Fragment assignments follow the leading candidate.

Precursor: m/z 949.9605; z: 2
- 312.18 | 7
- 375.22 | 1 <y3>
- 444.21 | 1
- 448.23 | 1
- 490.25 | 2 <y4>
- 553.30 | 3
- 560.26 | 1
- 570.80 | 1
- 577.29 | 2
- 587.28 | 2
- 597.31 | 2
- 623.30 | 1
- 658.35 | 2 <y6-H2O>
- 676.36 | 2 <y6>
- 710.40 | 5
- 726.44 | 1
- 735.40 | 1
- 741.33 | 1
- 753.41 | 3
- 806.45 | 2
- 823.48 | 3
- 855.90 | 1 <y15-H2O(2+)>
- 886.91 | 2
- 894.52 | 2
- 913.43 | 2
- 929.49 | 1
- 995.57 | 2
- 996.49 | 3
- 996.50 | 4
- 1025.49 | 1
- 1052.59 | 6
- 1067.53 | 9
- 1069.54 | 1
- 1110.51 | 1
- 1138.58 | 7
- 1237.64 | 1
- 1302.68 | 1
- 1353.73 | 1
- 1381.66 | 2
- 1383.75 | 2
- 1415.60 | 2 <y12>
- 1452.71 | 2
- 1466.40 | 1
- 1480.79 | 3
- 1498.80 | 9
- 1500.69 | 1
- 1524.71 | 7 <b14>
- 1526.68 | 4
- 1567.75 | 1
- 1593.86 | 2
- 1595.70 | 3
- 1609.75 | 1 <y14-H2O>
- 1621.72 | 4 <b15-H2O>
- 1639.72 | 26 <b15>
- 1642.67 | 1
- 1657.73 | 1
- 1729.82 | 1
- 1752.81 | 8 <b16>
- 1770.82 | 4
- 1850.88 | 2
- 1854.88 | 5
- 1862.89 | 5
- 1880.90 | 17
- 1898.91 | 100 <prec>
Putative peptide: GLTLVELWEGSSVDDIK, carrying a potassium ion in place of a proton (+37.956 Da) at an undetermined site (very low)
Measured neutral mass: 1897.906 Da

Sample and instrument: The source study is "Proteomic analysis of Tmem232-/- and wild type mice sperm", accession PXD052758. Sample origin: Mus musculus. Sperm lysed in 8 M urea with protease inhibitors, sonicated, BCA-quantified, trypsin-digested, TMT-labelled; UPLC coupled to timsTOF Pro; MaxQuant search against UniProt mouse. Conditions of this sample: material: sperm from caudal epididymis; time: 8 weeks old; multiplexed genotypes: Tmem232 knockout and wild type. Protein digestion was performed with trypsin. MS used: timsTOF Pro. Charge deconvolution was applied to those fragments whose charge was readable.